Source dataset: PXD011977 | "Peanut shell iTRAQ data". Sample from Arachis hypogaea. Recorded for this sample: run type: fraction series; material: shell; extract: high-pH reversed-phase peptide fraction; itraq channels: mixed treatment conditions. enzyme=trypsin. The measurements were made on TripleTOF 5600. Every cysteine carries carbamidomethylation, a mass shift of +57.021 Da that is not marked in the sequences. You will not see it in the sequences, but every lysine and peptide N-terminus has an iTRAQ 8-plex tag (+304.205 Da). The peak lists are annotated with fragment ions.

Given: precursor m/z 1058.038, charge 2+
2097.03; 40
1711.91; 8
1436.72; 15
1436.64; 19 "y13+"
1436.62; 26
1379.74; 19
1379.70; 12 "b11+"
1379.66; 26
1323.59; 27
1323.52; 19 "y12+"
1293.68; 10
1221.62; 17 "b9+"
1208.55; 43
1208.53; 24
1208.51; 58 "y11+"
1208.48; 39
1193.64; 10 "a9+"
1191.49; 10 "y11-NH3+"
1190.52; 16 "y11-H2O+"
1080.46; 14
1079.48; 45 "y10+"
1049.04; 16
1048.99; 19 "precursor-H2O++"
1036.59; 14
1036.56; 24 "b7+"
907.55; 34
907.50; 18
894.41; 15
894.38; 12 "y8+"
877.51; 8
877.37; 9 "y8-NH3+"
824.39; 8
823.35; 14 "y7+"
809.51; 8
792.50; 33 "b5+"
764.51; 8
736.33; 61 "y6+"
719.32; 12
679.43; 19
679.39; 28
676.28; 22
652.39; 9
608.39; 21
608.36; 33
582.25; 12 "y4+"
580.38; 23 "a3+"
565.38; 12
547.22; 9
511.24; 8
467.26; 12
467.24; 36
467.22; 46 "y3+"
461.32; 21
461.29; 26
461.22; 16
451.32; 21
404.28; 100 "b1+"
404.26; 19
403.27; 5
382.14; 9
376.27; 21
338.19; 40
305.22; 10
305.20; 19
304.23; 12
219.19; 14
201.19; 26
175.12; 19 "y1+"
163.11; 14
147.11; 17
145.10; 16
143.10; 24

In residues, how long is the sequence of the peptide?
The peptide is 17 residues long.

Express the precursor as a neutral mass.
2114.061 Da, the result of (m/z minus 1.00728) times 2.

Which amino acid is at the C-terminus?
It is arginine (R).

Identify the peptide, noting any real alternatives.
VGFALDEGQASPGDEYR, 99%